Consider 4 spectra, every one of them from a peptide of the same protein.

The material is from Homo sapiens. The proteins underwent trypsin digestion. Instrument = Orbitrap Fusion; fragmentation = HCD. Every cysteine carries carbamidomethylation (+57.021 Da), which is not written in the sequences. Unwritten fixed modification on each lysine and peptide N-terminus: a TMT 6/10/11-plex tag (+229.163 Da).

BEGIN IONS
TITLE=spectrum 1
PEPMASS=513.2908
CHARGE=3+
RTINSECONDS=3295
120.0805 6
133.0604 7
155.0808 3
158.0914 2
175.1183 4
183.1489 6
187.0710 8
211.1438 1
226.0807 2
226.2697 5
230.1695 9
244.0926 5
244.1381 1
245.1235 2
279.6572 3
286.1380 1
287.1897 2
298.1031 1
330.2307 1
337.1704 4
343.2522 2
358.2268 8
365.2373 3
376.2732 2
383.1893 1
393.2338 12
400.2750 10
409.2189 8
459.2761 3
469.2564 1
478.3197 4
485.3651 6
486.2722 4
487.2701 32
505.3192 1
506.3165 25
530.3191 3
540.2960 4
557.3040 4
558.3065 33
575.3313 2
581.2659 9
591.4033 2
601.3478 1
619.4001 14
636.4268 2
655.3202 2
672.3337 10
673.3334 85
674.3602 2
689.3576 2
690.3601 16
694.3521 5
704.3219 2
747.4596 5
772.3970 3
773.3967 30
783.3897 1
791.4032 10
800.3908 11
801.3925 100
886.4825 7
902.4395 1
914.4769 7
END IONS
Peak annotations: y7-H2O 773.40, b2 506.32, b3 619.40, b1 393.23, y7 791.40, y5 581.27, cleaved tag 230.17, y3 409.22, immonium F 120.08, y6 694.35, b4 747.46, y1 175.12, a2 478.32, a1 365.24, y2-NH3 245.12, y1-NH3 158.09, a3 591.40, y2-H2O 244.14, int. PLGD 383.19, int. LGD 286.14, y8-NH3 902.44
Proposed sequence: YLLQPLGDFSR (99%)

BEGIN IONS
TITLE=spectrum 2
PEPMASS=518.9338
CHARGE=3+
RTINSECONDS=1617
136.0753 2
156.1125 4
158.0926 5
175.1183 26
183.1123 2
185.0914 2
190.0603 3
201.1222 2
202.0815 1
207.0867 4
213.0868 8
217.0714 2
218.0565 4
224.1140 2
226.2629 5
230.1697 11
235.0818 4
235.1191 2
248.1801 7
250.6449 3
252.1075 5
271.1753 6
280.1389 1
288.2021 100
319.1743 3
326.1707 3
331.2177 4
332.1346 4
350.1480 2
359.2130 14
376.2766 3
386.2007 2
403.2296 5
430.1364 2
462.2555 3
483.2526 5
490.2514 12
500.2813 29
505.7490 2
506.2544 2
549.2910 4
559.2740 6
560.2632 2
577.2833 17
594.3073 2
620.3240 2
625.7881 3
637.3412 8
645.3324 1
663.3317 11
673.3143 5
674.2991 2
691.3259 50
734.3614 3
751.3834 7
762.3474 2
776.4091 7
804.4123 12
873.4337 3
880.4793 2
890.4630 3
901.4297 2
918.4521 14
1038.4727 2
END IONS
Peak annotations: y2 288.20, b4 691.33, y4 500.28, y1 175.12, b3 577.28, b6 918.45, b1 359.21, b5 804.41, b2 490.25, a4 663.33, cleaved tag 230.17, y5 637.34, int. PD 213.09, y6 751.38, y2-NH3 271.18, b3-H2O 559.27, y1-NH3 158.09, y4-NH3 483.25, b4-H2O 673.31, int. NH 252.11, y3 403.23, a3 549.29, a1 331.22, b9-NH3(2+) 625.79, y4(2+) 250.64, y6-NH3 734.36, a6 890.46, int. PDI 326.17, y5(2+) 319.17, a2 462.26, b4-NH3 674.30, int. HP 235.12, b6-NH3 901.43, int. HPD 350.15, int. NH-CO 224.11, int. PD-CO 185.09, y3-NH3 386.20, int. SN 202.08
Proposed sequence: EMSNINHPDIR (99%)

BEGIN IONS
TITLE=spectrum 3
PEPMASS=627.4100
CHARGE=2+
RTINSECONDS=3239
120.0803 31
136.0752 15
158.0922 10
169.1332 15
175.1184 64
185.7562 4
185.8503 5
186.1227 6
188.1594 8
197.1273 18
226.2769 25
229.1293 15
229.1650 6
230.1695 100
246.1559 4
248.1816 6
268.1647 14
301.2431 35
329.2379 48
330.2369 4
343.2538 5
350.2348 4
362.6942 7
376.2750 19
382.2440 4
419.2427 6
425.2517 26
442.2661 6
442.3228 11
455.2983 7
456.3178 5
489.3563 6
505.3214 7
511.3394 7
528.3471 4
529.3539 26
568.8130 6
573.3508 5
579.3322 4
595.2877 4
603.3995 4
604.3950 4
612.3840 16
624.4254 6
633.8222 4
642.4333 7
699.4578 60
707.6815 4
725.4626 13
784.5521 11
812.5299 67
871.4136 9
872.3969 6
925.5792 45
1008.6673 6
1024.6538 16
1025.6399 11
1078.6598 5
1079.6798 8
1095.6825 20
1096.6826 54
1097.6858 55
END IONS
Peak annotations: cleaved tag 230.17, b6 812.53, y1 175.12, b5 699.46, b1 329.24, y9 925.58, a1 301.24, b3 529.35, y4-NH3 425.25, int. PV 197.13, y6 612.38, y2-NH3 229.13, int. PV-CO 169.13, int. GLP 268.16, y7 725.46, a6 784.55, b2 442.32, y1-NH3 158.09, b3-H2O 511.34, b4 642.43, b8 1008.67, b4-H2O 624.43, y2 246.16
Proposed sequence: VLSIGLPVAR (99%)

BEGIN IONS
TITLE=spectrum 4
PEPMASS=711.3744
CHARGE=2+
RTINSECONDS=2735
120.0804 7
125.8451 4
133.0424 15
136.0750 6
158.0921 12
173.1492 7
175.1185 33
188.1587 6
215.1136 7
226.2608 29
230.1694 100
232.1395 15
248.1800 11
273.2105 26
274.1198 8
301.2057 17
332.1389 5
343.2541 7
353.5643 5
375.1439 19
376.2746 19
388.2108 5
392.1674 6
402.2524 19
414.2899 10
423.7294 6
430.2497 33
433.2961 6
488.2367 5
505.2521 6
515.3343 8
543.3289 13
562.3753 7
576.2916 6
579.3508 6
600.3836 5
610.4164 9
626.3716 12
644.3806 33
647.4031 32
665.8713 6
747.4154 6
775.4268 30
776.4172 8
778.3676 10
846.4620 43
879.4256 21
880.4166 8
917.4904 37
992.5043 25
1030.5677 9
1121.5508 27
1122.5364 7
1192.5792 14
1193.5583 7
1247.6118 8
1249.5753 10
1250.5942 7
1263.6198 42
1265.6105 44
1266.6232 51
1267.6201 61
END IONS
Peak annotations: cleaved tag 230.17, b6 846.46, b7 917.49, b4 644.38, b2 430.25, y1 175.12, b5 775.43, y10 1121.55, a1 273.21, y9 992.50, y8 879.43, a2 402.25, y3-NH3 375.14, b1 301.21, immonium C(cam) 133.04, y2 232.14, b3 543.33, y1-NH3 158.09, b4-H2O 626.37, y7 778.37, b8 1030.57, int. LC 274.12, b10 1247.61, a3 515.33, y2-NH3 215.11, y4 505.25, y5 576.29, y3 392.17, y4-NH3 488.24
Proposed sequence: AELTMAALCGR (99%)

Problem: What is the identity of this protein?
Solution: Protein MON2 homolog (MON2, Q7Z3U7).